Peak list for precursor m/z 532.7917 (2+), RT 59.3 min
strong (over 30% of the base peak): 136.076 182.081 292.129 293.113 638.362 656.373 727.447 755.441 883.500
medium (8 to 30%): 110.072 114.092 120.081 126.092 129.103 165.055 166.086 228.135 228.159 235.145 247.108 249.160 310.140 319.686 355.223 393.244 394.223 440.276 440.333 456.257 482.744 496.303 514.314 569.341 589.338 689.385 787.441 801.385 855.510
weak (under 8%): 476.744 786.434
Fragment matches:
182.081	y1 +Y
310.140	y2 +Q
456.257	b4
569.341	b5 +L
656.373	b6 +S
755.441	b7 +V
883.500	b8 +Q
292.129	y2-H2O
293.113	y2-NH3
638.362	b6-H2O
319.686	b6-H2O(2+)
727.447	a7
855.510	a8
228.135	internal VQ
136.076	immonium Y
Interpretation: RALDLSVQY
P(correct): 99%
Alternatives: none in contention
Formula: C47H77N13O15
Error: +2.5 ppm
Matched intensity: 64%
Measured neutral mass: 1063.569 Da
Stretches of unproven order: R1-D4

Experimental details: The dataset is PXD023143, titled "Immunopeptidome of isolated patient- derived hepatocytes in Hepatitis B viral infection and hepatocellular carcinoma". The specimen is from Homo sapiens. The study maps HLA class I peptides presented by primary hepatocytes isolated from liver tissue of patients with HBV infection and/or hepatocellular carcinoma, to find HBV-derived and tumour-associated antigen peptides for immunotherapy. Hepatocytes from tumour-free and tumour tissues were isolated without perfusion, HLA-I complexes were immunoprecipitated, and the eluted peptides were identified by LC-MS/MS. The sample: extract: HLA-I bound peptides (immunoprecipitation). Peptides analyzed as is, no protease digest. The peptide ions were fragmented by HCD; the mass spectrometer was Orbitrap Fusion Lumos.